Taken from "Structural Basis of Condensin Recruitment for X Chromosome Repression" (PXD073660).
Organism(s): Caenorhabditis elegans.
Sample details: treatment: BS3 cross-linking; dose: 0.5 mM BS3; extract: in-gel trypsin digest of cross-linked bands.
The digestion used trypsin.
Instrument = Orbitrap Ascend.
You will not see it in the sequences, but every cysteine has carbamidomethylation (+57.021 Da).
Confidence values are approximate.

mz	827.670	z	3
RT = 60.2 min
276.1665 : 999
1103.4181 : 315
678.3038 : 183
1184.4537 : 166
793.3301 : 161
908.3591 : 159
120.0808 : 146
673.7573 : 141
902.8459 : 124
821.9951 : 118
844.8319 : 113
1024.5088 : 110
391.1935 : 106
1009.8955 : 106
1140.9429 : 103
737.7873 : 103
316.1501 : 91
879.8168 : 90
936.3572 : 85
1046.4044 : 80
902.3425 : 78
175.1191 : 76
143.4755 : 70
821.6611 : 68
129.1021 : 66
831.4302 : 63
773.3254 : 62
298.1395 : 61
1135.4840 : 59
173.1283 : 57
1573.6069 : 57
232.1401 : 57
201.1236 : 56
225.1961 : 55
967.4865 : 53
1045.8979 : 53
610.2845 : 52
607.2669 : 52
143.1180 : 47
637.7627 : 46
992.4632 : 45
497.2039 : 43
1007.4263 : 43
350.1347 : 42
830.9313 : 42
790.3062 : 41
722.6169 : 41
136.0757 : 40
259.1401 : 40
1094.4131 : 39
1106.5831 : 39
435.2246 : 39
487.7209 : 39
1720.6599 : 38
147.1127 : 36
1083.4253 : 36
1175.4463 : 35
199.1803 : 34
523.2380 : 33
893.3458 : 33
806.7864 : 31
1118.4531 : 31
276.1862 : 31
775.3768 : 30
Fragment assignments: 175.1191 (y1) | 276.1665 (y2) | 391.1935 (y3) | 607.2669 (y5) | 678.3038 (y6) | 793.3301 (y7) | 908.3591 (y8) | 1007.4263 (y9) | 1135.4840 (y10) | 879.8168 (y14++) | 936.3572 (y15++) | 1009.8955 (y16++) | 1083.4253 (y17++) | 722.6169 (y17+++) | 1140.9429 (y18++) | 1184.4537 (y19++) | 201.1236 (b2) | 316.1501 (b3) | 610.2845 (b5) | 259.1401 (y2-NH3) | 1118.4531 (y10-NH3) | 1175.4463 (y19-H2O++) | 298.1395 (b3-H2O) | 173.1283 (a2) | 821.6611 (precursor-H2O+++) | 821.9951 (precursor-NH3+++) | 350.1347 (int SDF) | 497.2039 (int SDFF) | 120.0808 (immonium F) | 136.0757 (immonium Y)
Potential peptides:
* ISDFFLFYCDQVDDATDDTR with a potassium ion in place of a proton (+37.956 Da) (unlocalised) [90%]
From protein: Condensin complex subunit 1 (dpy-28, Q9U2M1); Species: Caenorhabditis elegans; Neutral mass: 2479.988 Da